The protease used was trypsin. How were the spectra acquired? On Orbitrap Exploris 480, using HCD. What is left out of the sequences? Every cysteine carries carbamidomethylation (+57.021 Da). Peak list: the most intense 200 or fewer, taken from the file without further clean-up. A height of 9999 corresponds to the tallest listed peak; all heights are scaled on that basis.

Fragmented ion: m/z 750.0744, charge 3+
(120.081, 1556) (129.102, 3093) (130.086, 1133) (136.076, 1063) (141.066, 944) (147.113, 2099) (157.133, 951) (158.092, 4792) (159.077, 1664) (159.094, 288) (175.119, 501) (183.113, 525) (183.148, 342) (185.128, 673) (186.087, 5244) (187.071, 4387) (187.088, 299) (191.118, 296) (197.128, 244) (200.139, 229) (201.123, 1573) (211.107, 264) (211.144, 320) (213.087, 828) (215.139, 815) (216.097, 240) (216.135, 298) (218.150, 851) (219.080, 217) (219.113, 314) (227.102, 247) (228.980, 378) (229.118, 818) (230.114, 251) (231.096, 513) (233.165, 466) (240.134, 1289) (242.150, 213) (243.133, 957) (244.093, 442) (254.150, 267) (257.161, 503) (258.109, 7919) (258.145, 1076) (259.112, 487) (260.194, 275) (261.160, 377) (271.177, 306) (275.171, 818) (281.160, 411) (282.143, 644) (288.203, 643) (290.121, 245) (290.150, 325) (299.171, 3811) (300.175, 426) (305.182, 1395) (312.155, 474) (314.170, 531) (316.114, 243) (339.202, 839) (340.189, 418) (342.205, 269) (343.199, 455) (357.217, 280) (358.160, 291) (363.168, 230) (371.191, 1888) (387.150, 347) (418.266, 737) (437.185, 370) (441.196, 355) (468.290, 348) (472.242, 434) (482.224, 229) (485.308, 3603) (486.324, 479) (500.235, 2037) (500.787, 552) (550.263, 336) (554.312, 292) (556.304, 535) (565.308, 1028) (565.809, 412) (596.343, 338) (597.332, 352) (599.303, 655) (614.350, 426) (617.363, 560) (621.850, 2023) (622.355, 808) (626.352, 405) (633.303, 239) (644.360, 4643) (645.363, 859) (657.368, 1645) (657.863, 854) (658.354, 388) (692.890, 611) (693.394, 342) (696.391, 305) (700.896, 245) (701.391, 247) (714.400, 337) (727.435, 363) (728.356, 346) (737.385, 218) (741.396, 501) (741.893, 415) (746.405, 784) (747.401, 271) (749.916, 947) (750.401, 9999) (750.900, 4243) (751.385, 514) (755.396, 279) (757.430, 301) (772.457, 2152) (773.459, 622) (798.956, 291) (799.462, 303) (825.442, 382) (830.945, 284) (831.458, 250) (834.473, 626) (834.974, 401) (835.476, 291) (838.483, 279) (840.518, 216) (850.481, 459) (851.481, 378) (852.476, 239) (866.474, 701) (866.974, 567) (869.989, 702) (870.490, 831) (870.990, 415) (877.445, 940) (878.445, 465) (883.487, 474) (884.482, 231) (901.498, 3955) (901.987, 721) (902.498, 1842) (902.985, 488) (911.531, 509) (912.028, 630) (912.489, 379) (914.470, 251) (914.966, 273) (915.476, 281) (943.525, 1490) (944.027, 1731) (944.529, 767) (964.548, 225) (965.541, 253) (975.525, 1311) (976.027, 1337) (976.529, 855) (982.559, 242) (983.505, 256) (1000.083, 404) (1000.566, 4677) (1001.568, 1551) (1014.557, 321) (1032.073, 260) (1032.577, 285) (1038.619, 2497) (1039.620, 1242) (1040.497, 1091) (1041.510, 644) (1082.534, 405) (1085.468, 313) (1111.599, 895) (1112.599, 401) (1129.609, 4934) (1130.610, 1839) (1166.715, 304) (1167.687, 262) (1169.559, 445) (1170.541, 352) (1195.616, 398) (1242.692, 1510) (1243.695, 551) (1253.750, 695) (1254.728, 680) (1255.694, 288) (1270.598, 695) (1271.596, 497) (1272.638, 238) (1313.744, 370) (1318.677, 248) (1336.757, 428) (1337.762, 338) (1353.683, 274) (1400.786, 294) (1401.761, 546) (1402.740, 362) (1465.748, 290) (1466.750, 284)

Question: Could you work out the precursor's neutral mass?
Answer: With 1.00728 as the proton mass, (m/z − 1.00728) × 3 = 2247.201 Da.

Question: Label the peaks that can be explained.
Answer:
| m/z | ion |
|---|---|
| 147.113 | y1 +K |
| 275.171 | y2 +Q |
| 485.308 | y4 +PL |
| 614.350 | y5 +E |
| 727.435 | y6 +L |
| 840.518 | y7 +L |
| 1038.619 | y9 +PT |
| 1166.715 | y10 +K |
| 1253.750 | y11 +S |
| 1400.786 | y12 +M(ox) |
| 700.896 | y12^2 |
| 757.430 | y13^2 +L |
| 866.474 | y15^2 +AM(ox) |
| 901.987 | y16^2 +A |
| 975.525 | y17^2 +F |
| 1032.073 | y18^2 +I |
| 186.087 | b2 +NA |
| 299.171 | b3 +I |
| 129.102 | y1-H2O |
| 130.086 | y1-NH3 |
| 257.161 | y2-H2O |
| 258.145 | y2-NH3 |
| 596.343 | y5-H2O |
| 834.473 | y15-CH4SO^2 |
| 869.989 | y16-CH4SO^2 |
| 943.525 | y17-CH4SO^2 |
| 281.160 | b3-H2O |
| 282.143 | b3-NH3 |
| 158.092 | a2 |
| 271.177 | a3 |
| 290.150 | internal FAA |
| 339.202 | internal PLQ |
| 340.189 | internal LEP |
| 363.168 | internal M(ox)SK |
| 437.185 | internal FAAM(ox) |
| 120.081 | imm. F |
| 159.094 | a2 isotope |
| 187.088 | b2 isotope |
| 300.175 | b3 isotope |
| 701.391 | y12^2 isotope |
| 834.974 | y15-CH4SO^2 isotope |
| 835.476 | y15-CH4SO^2 2nd isotope |
| 866.974 | y15^2 isotope |
| 870.490 | y16-CH4SO^2 isotope |
| 870.990 | y16-CH4SO^2 2nd isotope |
| 944.027 | y17-CH4SO^2 isotope |
| 944.529 | y17-CH4SO^2 2nd isotope |
| 976.027 | y17^2 isotope |
| 976.529 | y17^2 2nd isotope |
| 1032.577 | y18^2 isotope |
| 1039.620 | y9 isotope |

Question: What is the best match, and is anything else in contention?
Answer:
#1 NAIFAAM(ox)LM(ox)SKPTLLEPLQK	very high

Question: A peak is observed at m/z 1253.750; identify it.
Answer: m/z 1253.750 corresponds to y11, i.e. the last 11 residues (SKPTLLEPLQK), charge 1+.

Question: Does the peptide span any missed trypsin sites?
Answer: Count: 0.

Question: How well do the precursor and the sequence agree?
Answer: The m/z should be 750.0742 in theory, so the error is +0.3 ppm.